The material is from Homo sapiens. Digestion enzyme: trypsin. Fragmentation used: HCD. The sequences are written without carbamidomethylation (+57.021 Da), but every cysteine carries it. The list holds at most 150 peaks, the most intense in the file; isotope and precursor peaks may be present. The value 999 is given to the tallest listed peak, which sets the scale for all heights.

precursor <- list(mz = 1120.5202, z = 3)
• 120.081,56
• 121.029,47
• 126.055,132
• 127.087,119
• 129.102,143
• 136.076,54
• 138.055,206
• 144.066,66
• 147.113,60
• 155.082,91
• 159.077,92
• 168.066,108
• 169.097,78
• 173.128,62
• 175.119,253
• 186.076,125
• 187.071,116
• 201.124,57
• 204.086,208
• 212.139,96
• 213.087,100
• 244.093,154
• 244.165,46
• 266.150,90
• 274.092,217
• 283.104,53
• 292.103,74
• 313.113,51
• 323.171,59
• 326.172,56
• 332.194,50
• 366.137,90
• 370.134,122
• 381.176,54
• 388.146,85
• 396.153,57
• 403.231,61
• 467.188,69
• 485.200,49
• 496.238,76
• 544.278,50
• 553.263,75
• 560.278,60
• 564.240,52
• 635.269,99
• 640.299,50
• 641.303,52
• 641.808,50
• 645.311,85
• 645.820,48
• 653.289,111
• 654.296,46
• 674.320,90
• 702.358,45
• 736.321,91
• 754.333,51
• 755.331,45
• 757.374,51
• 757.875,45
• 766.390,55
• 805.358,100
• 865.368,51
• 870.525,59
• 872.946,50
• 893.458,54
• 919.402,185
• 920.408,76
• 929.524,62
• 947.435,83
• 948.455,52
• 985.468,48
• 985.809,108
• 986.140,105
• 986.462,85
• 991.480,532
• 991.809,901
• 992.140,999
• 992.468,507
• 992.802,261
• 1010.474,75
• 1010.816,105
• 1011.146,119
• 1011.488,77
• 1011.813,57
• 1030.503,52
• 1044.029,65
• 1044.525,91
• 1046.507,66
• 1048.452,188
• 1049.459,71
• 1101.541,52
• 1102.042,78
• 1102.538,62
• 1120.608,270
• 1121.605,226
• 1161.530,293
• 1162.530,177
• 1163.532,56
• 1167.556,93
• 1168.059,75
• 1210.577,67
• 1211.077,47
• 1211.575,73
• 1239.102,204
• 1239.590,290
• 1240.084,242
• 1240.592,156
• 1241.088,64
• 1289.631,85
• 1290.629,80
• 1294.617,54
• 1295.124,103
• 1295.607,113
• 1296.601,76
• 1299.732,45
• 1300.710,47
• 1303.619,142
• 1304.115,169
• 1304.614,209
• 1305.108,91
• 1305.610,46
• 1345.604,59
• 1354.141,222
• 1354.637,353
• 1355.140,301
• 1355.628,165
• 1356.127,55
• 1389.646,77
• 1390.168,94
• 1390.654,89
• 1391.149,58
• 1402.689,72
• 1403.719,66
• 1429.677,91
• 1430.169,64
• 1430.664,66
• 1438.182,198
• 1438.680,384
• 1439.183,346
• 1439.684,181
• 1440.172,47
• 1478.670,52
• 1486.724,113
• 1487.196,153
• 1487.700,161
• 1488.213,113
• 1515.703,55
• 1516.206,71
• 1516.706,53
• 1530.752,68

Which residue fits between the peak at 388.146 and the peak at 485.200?
The step is 97.054; proline (P) has residue mass 97.053 and matches it.

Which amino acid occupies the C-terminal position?
That is arginine (R).

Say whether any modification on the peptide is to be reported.
No, there is none to report.

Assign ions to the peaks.
175.12 -> y1 +R | 560.28 -> y5 | 674.32 -> y6 +N | 805.36 -> y7 +M | 919.40 -> y8 +N | 1048.45 -> y9 +E | 1161.53 -> y10 +L | 1289.63 -> y11 +K | 645.31 -> y11++ | 1402.69 -> y12 +L | 1530.75 -> y13 +Q | 1044.03 -> y18++ | 1101.54 -> y19++ +D | 1210.58 -> y21++ +SM | 1239.10 -> y22++ +G | 1303.62 -> y23++ +E | 1354.14 -> y24++ +T | 1389.65 -> y25++ +A | 1438.18 -> y26++ +P | 1486.72 -> y27++ +P | 187.07 -> b2 +DA | 244.09 -> b3 +G | 388.15 -> b5 +SG | 485.20 -> b6 +P | 653.29 -> b8 +PA | 754.33 -> b9 +T | 757.37 -> y13-NH3++ | 1294.62 -> y23-H2O++ | 1345.60 -> y24-NH3++ | 1429.68 -> y26-NH3++ | 313.11 -> b4-H2O | 370.13 -> b5-H2O | 467.19 -> b6-H2O | 564.24 -> b7-H2O | 635.27 -> b8-H2O | 736.32 -> b9-H2O | 865.37 -> b10-H2O | 159.08 -> a2 | 127.09 -> int GP-CO | 155.08 -> int GP | 169.10 -> int PA | 266.15 -> int PPA | 323.17 -> int GPPA | 496.24 -> int PPATE | 553.26 -> int PPATEG | 654.30 -> b8 13C | 755.33 -> b9 13C | 757.88 -> y13-NH3++ 13C | 920.41 -> y8 13C | 1044.53 -> y18++ 13C | 1049.46 -> y9 13C | 1102.04 -> y19++ 13C | 1102.54 -> y19++ 13C2 | 1162.53 -> y10 13C | 1163.53 -> y10 13C2 | 1211.08 -> y21++ 13C | 1211.58 -> y21++ 13C2 | 1290.63 -> y11 13C | 1295.12 -> y23-H2O++ 13C | 1304.12 -> y23++ 13C | 1304.61 -> y23++ 13C2 | 1305.11 -> y23++ 13C3 | 1354.64 -> y24++ 13C | 1355.14 -> y24++ 13C2 | 1430.17 -> y26-NH3++ 13C | 1430.66 -> y26-NH3++ 13C2 | 1438.68 -> y26++ 13C | 1439.18 -> y26++ 13C2 | 1439.68 -> y26++ 13C3

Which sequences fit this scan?
#1 DAGSGPPATEGSMDTLENVQLKLENMNAQADR | 99%

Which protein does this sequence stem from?
Testis-specific Y-encoded-like protein 5 (TSPYL5, Q86VY4), residues 190 to 221.

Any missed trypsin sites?
1 missed, following K22.